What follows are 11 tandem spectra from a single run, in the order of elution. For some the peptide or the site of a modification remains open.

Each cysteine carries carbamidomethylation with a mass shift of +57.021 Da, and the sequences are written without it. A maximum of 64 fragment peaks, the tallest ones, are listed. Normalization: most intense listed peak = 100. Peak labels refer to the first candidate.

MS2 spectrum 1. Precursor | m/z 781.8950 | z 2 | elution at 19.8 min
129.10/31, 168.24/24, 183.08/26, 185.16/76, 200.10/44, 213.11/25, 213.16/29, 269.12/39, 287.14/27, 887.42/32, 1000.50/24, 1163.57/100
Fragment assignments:
- y9, 887.42
- y10, 1000.50
- y11, 1163.57
- b2, 200.10
- b3, 287.14
- y1-H2O, 129.10
- b2-NH3, 183.08
- b3-H2O, 269.12
Candidate: AQSIYITSAEGHTGK [0.90]
Explained intensity: 68%
Backbone bonds with an ion: 5 of 14

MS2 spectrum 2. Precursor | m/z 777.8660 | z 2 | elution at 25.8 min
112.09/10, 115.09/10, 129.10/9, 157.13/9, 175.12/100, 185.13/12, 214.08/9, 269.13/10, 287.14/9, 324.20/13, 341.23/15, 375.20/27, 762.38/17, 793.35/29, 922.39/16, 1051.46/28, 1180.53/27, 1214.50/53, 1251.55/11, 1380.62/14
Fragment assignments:
- y1, 175.12
- y3, 375.20
- y7, 793.35
- y8, 922.39
- y10, 1214.50
- b2, 185.13
- b3, 341.23
- b6, 762.38
- b10, 1180.53
- b11, 1251.55
- b12, 1380.62
- y2-NH3, 287.14
- b3-NH3, 324.20
- a2, 157.13
- imm(R-NH3), 112.09
Candidate: LARYEEMASEAER [0.95]
Explained intensity: 85%
Backbone bonds with an ion: 7 of 12

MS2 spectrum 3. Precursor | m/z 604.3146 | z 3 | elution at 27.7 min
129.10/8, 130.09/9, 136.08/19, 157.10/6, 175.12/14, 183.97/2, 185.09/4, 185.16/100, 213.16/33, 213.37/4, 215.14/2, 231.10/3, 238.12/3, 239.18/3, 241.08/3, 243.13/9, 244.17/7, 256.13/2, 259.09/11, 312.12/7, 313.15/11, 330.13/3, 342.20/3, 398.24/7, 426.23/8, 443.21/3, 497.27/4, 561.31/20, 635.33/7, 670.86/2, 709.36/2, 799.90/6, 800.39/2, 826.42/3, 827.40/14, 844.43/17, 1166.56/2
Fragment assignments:
- y1, 175.12
- y4, 561.31
- y7, 844.43
- y12^2+, 635.33
- y15^2+, 799.90
- b2, 213.16
- b3, 342.20
- y7-H2O, 826.42
- y7-NH3, 827.40
- a2, 185.16
- int. PS-CO, 157.10
- int. PS, 185.09
- int. IE-CO, 215.14
- int. EE-CO, 231.10
- int. APS-H2O, 238.12
- int. EE-H2O, 241.08
- int. IE, 243.13
- int. APS, 256.13
- int. EE, 259.09
- int. EEA-H2O, 312.12
- int. PSAG, 313.15
- int. EEA, 330.13
- int. PSAGI, 426.23
Candidate: VIEEAPSAGIPADTRER [0.90]
Explained intensity: 80%
Backbone bonds with an ion: 6 of 16

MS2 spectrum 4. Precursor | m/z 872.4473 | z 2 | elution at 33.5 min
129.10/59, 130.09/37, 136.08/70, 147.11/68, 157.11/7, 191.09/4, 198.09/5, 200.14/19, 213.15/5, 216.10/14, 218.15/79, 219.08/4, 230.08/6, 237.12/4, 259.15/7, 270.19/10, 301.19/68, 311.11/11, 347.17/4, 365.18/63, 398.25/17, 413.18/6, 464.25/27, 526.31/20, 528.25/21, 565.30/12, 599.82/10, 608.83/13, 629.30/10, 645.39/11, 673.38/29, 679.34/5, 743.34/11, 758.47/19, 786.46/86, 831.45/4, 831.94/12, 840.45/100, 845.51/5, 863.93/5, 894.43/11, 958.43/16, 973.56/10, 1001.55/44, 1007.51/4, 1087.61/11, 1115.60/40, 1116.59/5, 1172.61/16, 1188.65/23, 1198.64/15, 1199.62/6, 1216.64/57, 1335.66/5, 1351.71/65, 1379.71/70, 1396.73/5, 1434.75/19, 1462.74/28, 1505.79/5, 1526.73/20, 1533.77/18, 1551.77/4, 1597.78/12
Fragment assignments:
- y1, 147.11
- y2, 218.15
- y3, 365.18
- y4, 528.25
- y5, 629.30
- y6, 743.34
- y8, 958.43
- b2, 270.19
- b3, 398.25
- b4, 526.31
- b5, 673.38
- b6, 786.46
- b8, 1001.55
- b9, 1115.60
- b10, 1216.64
- b10^2+, 608.83
- b11, 1379.71
- b12, 1526.73
- b13, 1597.78
- y1-H2O, 129.10
- y1-NH3, 130.09
- y2-H2O, 200.14
- y3-CH4SO, 301.19
- y3-H2O, 347.17
- y4-CH4SO, 464.25
- y5-CH4SO, 565.30
- y6-CH4SO, 679.34
- y8-CH4SO, 894.43
- b10-H2O, 1198.64
- b10-NH3, 1199.62
- b10-H2O^2+, 599.82
- b12-CH4SO, 1462.74
- b13-CH4SO, 1533.77
- a8, 973.56
- a9, 1087.61
- a10, 1188.65
- a11, 1351.71
- precursor-CH4SO^2+, 840.45
- precursor-NH3^2+, 863.93
- int. M[Oxidation]A-CO, 191.09
- int. SQ-H2O, 198.09
- int. SQ, 216.10
- int. M[Oxidation]A, 219.08
- int. YM[Oxidation], 311.11
- imm(Y), 136.08
Candidate: RIQQFLSQNTYM[Oxidation]AK [0.99]
Explained intensity: 90%
Backbone bonds with an ion: 11 of 13

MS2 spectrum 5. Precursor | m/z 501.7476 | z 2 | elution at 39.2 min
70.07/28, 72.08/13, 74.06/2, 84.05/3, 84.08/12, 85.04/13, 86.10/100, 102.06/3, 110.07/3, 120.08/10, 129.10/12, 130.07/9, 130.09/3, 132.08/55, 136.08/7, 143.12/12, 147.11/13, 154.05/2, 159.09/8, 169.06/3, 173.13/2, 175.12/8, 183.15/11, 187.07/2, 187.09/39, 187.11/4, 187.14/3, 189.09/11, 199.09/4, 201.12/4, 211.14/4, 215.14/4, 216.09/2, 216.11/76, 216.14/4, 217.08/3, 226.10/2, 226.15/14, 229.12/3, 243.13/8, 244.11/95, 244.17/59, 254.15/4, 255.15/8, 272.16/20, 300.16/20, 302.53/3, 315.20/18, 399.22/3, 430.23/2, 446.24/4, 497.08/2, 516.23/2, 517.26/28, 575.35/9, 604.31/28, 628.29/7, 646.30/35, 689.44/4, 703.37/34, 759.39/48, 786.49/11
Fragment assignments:
- y1, 147.11
- y2, 244.17
- y3, 315.20
- y4, 430.23
- y5, 517.26
- y6, 646.30
- y7, 759.39
- b2, 244.11
- y1-H2O, 129.10
- y1-NH3, 130.09
- y2-H2O, 226.15
- y6-H2O, 628.29
- b2-H2O, 226.10
- a2, 216.11
- int. DA, 187.07
- int. ES-CO, 189.09
- int. IE-CO, 215.14
- int. ES, 217.08
- int. IE, 243.13
- imm(P), 70.07
- imm(E-H2O), 84.05
- imm(K-NH3), 84.08
- imm(L/I), 86.10
- imm(E), 102.06
- imm(W), 159.09
Candidate: GWIESDAPK [0.50] / GWLESDAPK [0.50]
The sequence fits with Ile and with Leu.

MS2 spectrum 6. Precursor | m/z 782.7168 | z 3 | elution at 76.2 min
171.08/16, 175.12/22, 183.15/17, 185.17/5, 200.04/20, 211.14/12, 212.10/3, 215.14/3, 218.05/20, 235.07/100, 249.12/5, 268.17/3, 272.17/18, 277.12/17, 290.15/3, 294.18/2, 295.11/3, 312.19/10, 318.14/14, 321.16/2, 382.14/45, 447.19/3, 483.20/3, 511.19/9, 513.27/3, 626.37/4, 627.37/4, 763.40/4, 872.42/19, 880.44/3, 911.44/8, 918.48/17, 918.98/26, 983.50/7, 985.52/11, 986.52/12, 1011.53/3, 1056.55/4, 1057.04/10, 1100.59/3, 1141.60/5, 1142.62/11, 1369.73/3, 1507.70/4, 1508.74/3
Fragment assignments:
- y1, 175.12
- y7, 911.44
- y16^2+, 918.48
- y18^2+, 1056.55
- b2, 235.07
- b3, 382.14
- b4, 511.19
- y2-NH3, 321.16
- b2-CH4SO, 171.08
- b3-CH4SO, 318.14
- b4-CH4SO, 447.19
- a4, 483.20
- int. PGG, 212.10
- int. PIT-H2O, 294.18
- int. PIT, 312.19
- y16^2+ isotope, 918.98
Candidate: SM[Oxidation]FEPITPGGFRVPNTNFYR [0.90]
Explained intensity: 55%
Backbone bonds with an ion: 5 of 19

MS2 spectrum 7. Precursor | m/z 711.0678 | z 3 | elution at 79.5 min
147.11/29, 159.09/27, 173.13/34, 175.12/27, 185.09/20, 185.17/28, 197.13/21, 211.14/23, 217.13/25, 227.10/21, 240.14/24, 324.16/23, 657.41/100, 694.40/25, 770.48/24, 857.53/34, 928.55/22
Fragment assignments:
- y1, 175.12
- y6, 657.41
- y7, 770.48
- y8, 857.53
- y9, 928.55
- b2-H2O, 240.14
- b6-H2O, 694.40
- int. PI, 211.14
- int. PE, 227.10
- int. PPE, 324.16
Candidate: EKPIPFPPEPAASIGVNLVR [0.90]
Explained intensity: 64%
Backbone bonds with an ion: 5 of 19

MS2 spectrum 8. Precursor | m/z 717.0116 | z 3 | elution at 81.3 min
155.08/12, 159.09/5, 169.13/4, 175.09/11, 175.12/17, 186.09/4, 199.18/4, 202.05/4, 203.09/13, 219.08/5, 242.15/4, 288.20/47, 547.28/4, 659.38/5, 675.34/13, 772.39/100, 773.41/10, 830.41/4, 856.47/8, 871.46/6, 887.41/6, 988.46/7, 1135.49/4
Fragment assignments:
- y1, 175.12
- y2, 288.20
- y5, 547.28
- y7, 675.34
- y8, 772.39
- y9, 887.41
- y10, 988.46
- y11, 1135.49
- b2, 203.09
- b9, 830.41
- a2, 175.09
- int. PG, 155.08
- int. GAG, 186.09
- int. AM[Oxidation], 219.08
Candidate: MATGEVLGALAM[Oxidation]TDPGAGSDLR [0.90]
Explained intensity: 83%
Backbone bonds with an ion: 10 of 21

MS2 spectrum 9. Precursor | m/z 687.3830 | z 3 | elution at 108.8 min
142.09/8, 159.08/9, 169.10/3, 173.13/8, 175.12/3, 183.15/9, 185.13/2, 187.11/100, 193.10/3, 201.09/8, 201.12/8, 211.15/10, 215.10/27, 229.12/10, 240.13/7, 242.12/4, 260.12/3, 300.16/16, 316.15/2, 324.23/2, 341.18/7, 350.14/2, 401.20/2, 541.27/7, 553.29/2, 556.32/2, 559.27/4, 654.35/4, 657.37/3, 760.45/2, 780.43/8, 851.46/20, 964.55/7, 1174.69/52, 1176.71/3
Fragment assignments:
- y7, 780.43
- y8, 851.46
- y9, 964.55
- y11, 1174.69
- b2, 215.10
- b3, 316.15
- a2, 187.11
- int. TG, 159.08
- int. VT-CO, 173.13
- int. IP-CO, 183.15
- int. AI, 185.13
- int. EA, 201.09
- int. VT, 201.12
- int. IP, 211.15
- int. VE, 229.12
- int. TGT-H2O, 242.12
- int. TGT, 260.12
- int. VEA, 300.16
- int. IPL, 324.23
- int. TVEA, 401.20
Candidate: DVTGTVEAIPLIASSIMSKK [0.90]
Explained intensity: 84%
Backbone bonds with an ion: 6 of 19

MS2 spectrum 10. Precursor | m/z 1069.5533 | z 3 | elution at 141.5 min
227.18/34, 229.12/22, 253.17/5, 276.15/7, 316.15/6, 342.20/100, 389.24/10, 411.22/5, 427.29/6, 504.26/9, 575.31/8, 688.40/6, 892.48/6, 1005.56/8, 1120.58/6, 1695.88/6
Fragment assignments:
- y2, 276.15
- y3, 389.24
- y4, 504.26
- y5, 575.31
- y6, 688.40
- y8, 892.48
- y9, 1005.56
- y10, 1120.58
- b2, 227.18
- b3, 342.20
- int. LD, 229.12
- int. DLS, 316.15
Candidate: LLDLSNATEVVLDEADKM[Oxidation]LDLGFLADIEK [0.90]
Explained intensity: 91%
Backbone bonds with an ion: 10 of 28

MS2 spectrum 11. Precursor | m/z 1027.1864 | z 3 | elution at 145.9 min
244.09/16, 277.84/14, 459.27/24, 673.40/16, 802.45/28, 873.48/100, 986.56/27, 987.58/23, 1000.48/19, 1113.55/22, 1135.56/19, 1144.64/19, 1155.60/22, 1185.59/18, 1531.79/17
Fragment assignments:
- y4, 459.27
- y6, 673.40
- y7, 802.45
- y8, 873.48
- y9, 986.56
- y11, 1144.64
- int. DQ, 244.09
Candidate: MIDQLVRDYTNSIADAESAIAETIGNLR [0.60]

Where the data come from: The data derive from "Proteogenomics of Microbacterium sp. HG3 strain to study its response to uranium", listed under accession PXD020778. In terms of species, the sample is from Microbacterium sp. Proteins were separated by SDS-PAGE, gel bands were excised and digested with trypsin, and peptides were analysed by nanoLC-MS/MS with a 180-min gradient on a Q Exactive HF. The sample: strain: HG3. The digesting enzyme was trypsin. Source instrument: Q Exactive HF.